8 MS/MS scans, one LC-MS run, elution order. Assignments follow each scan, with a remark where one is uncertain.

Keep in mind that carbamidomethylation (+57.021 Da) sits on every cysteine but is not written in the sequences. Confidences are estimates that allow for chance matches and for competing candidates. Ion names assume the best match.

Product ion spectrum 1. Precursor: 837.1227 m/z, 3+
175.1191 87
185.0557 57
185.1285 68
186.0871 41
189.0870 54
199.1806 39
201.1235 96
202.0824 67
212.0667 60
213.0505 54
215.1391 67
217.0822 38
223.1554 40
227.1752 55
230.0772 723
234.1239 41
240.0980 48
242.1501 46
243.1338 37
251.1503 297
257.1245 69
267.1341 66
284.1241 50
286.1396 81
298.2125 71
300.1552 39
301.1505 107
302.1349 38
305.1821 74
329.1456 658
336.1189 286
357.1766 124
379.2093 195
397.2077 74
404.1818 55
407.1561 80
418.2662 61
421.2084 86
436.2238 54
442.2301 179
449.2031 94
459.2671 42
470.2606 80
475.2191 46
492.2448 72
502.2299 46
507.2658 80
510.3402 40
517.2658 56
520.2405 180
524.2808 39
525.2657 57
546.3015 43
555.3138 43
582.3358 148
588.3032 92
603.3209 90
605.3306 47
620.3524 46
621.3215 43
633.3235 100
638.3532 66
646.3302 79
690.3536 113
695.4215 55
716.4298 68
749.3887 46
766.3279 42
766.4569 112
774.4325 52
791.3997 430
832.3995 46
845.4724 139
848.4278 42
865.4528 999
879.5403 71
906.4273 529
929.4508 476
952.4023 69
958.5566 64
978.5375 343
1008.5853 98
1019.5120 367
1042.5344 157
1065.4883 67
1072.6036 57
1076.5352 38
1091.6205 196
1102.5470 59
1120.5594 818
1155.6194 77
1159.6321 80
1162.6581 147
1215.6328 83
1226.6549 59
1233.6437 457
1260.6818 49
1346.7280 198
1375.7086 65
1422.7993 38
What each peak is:
y4	510.34
y6 +AN	695.42
y7 +A	766.46
y8 +I	879.54
y9 +E	1008.59
y13	1422.80
b2 +IH	251.15
b3 +Q	379.21
b8	774.43
b13-H2O(2+)	621.32
a2	223.16
Peptide call: IHQPLGGAQGQATEIEIAANHILK
Confidence in the match: probable, 85%

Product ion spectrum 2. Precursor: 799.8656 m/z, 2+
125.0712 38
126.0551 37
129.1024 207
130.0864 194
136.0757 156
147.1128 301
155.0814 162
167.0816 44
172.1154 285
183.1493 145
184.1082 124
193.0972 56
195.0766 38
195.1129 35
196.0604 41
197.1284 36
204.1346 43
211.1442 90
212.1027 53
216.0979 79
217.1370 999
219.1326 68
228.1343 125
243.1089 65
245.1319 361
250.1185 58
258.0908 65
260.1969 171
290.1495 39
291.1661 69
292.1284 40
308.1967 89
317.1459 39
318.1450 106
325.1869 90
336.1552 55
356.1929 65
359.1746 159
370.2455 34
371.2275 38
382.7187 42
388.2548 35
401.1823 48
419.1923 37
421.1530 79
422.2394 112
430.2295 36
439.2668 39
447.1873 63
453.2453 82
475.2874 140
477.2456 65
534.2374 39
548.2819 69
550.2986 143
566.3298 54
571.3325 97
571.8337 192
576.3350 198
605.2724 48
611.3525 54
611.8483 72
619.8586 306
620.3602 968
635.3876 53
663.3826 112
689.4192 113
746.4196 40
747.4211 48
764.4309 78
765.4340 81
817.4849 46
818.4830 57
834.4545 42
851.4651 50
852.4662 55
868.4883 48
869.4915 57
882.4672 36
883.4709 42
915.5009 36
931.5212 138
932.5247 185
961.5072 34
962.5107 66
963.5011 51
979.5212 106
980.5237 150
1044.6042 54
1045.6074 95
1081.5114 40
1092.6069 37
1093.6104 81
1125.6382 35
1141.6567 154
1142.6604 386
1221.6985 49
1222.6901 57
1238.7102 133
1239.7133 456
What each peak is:
y1 +K	147.11
y2 +G	204.13
y3 +S	291.17
y4 +W	477.25
y5 +A	548.28
y9	1081.51
b2 +PG	155.08
b3 +Y	318.15
b4 +E	447.19
y1-H2O	129.10
y1-NH3	130.09
a3	290.15
a4	419.19
imm Y	136.08
Peptide call: PGYEAPCYIAWSGK
Confidence in the match: probable, 90%

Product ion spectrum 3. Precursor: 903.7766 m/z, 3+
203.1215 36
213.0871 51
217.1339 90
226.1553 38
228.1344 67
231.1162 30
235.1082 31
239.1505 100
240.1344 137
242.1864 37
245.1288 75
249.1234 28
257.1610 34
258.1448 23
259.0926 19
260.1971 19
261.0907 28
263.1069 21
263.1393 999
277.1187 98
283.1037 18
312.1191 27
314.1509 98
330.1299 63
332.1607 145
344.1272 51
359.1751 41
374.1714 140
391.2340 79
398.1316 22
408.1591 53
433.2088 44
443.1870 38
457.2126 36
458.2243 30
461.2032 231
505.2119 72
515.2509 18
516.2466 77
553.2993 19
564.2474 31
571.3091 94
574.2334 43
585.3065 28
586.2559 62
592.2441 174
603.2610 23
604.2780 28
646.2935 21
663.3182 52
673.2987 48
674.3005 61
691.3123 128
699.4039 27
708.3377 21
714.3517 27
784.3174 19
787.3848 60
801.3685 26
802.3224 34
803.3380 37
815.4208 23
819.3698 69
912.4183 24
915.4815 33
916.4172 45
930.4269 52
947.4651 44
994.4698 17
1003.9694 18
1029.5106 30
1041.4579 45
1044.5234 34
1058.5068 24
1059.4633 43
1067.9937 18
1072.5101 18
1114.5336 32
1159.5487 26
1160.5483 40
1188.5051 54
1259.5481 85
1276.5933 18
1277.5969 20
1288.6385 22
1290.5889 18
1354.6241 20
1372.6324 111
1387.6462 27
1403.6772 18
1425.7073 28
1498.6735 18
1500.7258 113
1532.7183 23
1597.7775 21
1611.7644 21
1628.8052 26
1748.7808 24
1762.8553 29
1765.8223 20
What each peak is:
y2 +PF	263.14
y3 +K	391.23
y15	1762.86
b3 +SPF	332.16
b4 +E	461.20
b5 +M	592.24
b6 +V	691.31
b7 +Q	819.37
b8 +K	947.47
b9 +P	1044.52
b10 +D	1159.55
b11 +M	1290.59
b12 +L	1403.68
b13 +E	1532.72
b15 +SE	1748.78
b18(2+) +KEE	1067.99
y2-H2O	245.13
y11-H2O	1288.64
b3-H2O	314.15
b5-H2O	574.23
b6-H2O	673.30
b7-H2O	801.37
b17-H2O(2+)	994.47
b18-NH3(2+)	1059.46
a4	433.21
a5	564.25
a6	663.32
MV-CO internal	203.12
PD internal	213.09
KP internal	226.16
VQ internal	228.13
MV internal	231.12
EK-H2O internal	240.13
LK internal	242.19
FE-CO internal	249.12
QK internal	257.16
EK internal	258.14
EE internal	259.09
EM internal	261.09
FE internal	277.12
EEA-H2O internal	312.12
EEA internal	330.13
PDM internal	344.13
MVQ internal	359.18
PFE internal	374.17
FEM internal	408.16
PDML internal	457.21
KEEA internal	458.22
PFEM internal	505.21
PDMLE internal	586.26
PFEMV internal	604.28
Peptide call: SPFEMVQKPDMLESEKEEALKPF
Confidence in the match: secure, 99%

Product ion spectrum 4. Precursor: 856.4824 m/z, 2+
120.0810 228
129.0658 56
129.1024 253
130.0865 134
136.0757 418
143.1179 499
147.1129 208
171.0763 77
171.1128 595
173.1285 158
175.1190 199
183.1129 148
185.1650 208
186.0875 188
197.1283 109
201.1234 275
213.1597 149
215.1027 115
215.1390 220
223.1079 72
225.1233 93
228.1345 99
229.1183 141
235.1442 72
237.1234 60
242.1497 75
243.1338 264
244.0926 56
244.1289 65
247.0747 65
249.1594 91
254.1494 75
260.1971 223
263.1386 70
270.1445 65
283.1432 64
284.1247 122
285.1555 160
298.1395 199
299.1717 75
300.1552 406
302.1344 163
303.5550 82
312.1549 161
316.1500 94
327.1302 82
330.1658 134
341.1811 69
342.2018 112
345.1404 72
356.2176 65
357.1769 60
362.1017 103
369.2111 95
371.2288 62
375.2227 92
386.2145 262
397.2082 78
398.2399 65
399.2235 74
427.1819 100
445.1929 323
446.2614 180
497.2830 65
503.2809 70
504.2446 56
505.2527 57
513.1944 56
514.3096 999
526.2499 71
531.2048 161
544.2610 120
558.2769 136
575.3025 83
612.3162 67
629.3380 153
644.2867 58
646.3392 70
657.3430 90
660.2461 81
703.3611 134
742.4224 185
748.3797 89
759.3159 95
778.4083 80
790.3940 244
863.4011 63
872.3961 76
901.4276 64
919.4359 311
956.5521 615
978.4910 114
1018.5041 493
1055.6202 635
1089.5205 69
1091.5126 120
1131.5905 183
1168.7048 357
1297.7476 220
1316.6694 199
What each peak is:
y1 +R	175.12
y3 +PN	386.21
y4 +K	514.31
y5 +D	629.34
y6 +L	742.42
y8 +TL	956.55
y9 +V	1055.62
y10 +I	1168.70
y11 +E	1297.75
b2 +VN(+0.98)	215.10
b3 +S	302.13
b5 +LE	544.26
b6 +I	657.34
y4-NH3	497.28
y5-NH3	612.32
b3-H2O	284.12
b4-H2O	397.21
b5-H2O	526.25
N(+0.98)SL-H2O internal	298.14
SLE-H2O internal	312.15
N(+0.98)SL internal	316.15
SLE internal	330.17
DKP internal	341.18
EIV internal	342.20
LEI internal	356.22
N(+0.98)SLE internal	445.19
Peptide call: VN(+0.98)SLEIVTLLDKPNR
Confidence in the match: secure, 98%

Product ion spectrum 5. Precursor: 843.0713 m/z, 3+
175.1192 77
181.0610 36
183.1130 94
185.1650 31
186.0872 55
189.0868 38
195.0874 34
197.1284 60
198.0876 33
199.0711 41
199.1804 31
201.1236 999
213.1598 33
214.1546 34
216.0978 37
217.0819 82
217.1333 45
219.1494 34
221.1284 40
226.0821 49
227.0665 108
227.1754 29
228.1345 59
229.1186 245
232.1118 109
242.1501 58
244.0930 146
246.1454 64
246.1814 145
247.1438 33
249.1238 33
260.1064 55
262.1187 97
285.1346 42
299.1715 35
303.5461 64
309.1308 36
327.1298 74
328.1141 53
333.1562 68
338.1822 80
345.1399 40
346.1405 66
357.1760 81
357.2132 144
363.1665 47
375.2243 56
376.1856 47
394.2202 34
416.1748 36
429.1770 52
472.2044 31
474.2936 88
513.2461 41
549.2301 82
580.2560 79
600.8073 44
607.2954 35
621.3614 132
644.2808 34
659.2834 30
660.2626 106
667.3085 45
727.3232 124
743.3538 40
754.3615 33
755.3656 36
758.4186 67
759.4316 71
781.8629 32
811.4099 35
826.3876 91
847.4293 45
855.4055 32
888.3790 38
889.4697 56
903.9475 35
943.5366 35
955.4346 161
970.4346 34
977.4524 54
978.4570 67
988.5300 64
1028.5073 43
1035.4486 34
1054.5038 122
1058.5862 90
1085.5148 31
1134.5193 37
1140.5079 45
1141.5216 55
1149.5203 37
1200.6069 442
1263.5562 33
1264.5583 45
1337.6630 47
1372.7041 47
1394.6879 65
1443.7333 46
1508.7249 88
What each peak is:
y2 +VK	246.18
y3 +E	375.22
y4 +V	474.29
y5 +F	621.36
y6 +H	758.42
y7 +M	889.47
y8 +V	988.53
y10 +PD	1200.61
y10(2+)	600.81
y11 +H	1337.66
y12 +G	1394.69
y13(2+) +N(+0.98)	755.37
y15(2+) +AI	847.43
y18(2+) +TFN	1028.51
b2 +DL	229.12
b3 +Q	357.18
b4 +D	472.20
b20(2+)	1141.52
y3-H2O	357.21
b8-NH3	888.38
a2	201.12
NAI internal	299.17
QDT-H2O internal	327.13
FNA internal	333.16
QDT internal	345.14
DVM internal	346.14
TFN internal	363.17
FVE internal	376.19
MHF internal	416.17
HFVE internal	513.25
PDVMH internal	580.26
PDVMHF internal	727.32
Peptide call: DLQDTFNAIN(+0.98)GHPDVMHFVEVK
Confidence in the match: outside chance, 30%
Competing matches: DLQDTFNAINGHPDVMHFVEVK selected as M+1, outside chance, 30%; DLQDTFN(+0.98)AINGHPDVMHFVEVK, outside chance, 30%
The extra dalton could be deamidation or an isotope peak.

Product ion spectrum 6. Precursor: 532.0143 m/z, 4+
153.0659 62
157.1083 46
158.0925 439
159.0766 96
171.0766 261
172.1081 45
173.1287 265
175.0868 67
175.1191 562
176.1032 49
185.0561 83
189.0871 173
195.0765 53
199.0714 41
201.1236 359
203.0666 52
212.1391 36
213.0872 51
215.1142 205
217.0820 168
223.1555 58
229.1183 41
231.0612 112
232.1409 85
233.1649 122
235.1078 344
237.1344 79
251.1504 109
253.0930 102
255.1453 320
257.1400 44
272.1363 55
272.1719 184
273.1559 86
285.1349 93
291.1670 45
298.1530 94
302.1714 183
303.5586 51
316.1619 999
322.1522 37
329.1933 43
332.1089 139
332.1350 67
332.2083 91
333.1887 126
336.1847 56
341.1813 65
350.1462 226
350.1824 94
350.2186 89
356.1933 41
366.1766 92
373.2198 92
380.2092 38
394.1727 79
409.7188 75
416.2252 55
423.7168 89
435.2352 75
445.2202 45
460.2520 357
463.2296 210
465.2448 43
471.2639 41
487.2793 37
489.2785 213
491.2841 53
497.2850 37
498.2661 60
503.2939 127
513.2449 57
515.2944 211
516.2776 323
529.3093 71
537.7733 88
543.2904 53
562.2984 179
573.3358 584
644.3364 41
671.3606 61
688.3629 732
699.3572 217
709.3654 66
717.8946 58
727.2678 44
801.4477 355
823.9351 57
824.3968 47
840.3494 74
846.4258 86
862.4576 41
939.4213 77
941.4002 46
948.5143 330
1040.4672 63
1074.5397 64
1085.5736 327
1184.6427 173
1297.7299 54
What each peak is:
y1 +R	175.12
y2 +P	272.17
y3 +T	373.22
y4 +S	460.25
y5 +L	573.34
y6 +D	688.36
y7 +I	801.45
y8 +F	948.51
y9 +H	1085.57
y9(2+)	543.29
y10 +V	1184.64
y11 +L	1297.73
y12(2+) +H	717.89
y14(2+) +PD	823.94
b2 +TD	217.08
b3 +D	332.11
b8	941.40
b9 +V	1040.47
y1-H2O	157.11
y1-NH3	158.09
y2-NH3	255.15
y3-NH3	356.19
b2-H2O	199.07
b14-H2O(2+)	824.40
a2	189.09
LST internal	302.17
PDH internal	350.15
HLV internal	350.22
DHL internal	366.18
PDHL internal	463.23
DHLV internal	465.24
HLVH internal	487.28
LVHF internal	497.29
HFID internal	513.24
PDHLV internal	562.30
PDHLVH internal	699.36
Peptide call: TDDFPDHLVHFIDLSTPR
Confidence in the match: secure, 99%

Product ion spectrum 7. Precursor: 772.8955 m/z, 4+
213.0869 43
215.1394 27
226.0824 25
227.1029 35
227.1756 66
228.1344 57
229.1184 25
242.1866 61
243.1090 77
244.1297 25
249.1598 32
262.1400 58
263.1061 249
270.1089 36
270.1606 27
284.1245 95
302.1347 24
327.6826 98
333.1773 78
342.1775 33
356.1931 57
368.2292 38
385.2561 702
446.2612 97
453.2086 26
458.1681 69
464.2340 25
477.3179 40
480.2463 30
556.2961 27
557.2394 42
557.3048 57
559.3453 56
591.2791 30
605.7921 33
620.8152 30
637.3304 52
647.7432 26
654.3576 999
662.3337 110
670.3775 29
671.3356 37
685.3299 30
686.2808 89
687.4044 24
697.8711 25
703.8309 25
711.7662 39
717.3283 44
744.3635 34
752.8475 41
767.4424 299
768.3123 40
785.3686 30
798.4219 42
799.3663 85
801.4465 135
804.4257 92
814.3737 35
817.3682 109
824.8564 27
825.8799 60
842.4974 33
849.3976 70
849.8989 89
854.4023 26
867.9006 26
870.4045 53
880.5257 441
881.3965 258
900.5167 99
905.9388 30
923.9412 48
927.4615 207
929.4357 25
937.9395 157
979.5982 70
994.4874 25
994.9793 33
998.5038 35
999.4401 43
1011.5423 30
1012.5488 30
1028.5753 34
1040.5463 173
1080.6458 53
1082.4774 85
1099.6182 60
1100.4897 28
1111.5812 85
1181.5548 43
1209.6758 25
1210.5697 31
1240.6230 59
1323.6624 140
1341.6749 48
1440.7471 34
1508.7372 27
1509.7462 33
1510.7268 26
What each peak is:
y2 +DK	262.14
y3 +A	333.18
y4 +L	446.26
y5 +L	559.35
y6 +Q	687.40
y7 +N	801.45
y8 +V	900.52
y9 +Q	1028.58
y10 +A	1099.62
b2 +IL	227.18
b4 +IH	477.32
b7 +M(+15.99)DD	854.40
b10 +AQQ	1181.55
b10(2+)	591.28
b12(2+) +DH	717.33
b13(2+) +A	752.85
b14(2+) +E	817.37
b15(2+) +Q	881.40
b16(2+) +L	937.94
b17(2+) +L	994.49
y2-H2O	244.13
y6-NH3	670.38
y9-NH3	1011.54
QVN internal	342.18
NQL internal	356.19
y9-NH3+i	1012.55
Peptide call: ILIHM(+15.99)DDAQQDHAEQLLAQVNQLLADK selected as M+2
Confidence in the match: secure, 99%

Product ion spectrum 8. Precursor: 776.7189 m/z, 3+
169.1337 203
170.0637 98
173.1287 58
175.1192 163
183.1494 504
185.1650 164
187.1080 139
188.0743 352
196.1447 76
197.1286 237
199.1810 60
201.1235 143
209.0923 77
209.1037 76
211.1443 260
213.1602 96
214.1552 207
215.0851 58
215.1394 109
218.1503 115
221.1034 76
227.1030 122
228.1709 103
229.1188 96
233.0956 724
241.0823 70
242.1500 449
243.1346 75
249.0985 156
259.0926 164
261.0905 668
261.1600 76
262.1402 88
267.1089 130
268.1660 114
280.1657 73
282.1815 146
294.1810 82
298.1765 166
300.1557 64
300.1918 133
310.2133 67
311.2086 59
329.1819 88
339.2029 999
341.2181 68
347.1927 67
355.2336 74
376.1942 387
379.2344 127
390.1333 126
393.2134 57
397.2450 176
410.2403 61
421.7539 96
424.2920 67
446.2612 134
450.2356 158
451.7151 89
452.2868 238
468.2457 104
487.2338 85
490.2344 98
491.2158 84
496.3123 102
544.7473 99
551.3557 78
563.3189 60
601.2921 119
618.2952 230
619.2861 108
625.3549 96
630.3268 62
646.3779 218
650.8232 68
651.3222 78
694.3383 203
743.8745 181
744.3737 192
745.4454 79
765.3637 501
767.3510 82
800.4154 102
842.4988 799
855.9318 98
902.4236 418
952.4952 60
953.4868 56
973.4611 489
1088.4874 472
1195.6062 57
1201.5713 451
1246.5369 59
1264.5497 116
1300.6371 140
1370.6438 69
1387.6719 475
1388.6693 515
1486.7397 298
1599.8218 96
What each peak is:
y1 +R	175.12
y3 +SN	376.19
y4 +N	490.23
y5 +Q	618.30
y6 +F	765.36
y7 +H	902.42
y7(2+)	451.72
y8 +A	973.46
y8(2+)	487.23
y9 +D	1088.49
y9(2+)	544.75
y10 +I	1201.57
y10(2+)	601.29
y11 +V	1300.64
y11(2+)	650.82
y12 +S	1387.67
y12(2+)	694.34
y13 +V	1486.74
y13(2+)	743.87
y14 +I	1599.82
y14(2+)	800.42
b2 +ME	261.09
b3 +E	390.13
y12-NH3	1370.64
y15-NH3(2+)	855.93
a2	233.10
IVS-H2O internal	282.18
IDA internal	300.16
IVS internal	300.19
PLQ internal	339.20
QIV internal	341.22
LQI internal	355.23
PLQI internal	452.29
EPLQ internal	468.25
PLQIV internal	551.36
y11(2+)+i	651.32
y13(2+)+i	744.37
y12+i	1388.67
Peptide call: MEEPLQIVSVIDAHFQNSNR selected as M+1
Confidence in the match: secure, 98%

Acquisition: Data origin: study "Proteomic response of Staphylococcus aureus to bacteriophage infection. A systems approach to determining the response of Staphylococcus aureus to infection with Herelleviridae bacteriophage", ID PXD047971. Sample source (organism): Staphylococcus aureus. The sample: strain: SA191REV (sequence type 239); material: cells; medium: LB. Digest: trypsin. What were the spectra measured on? Q Exactive HF.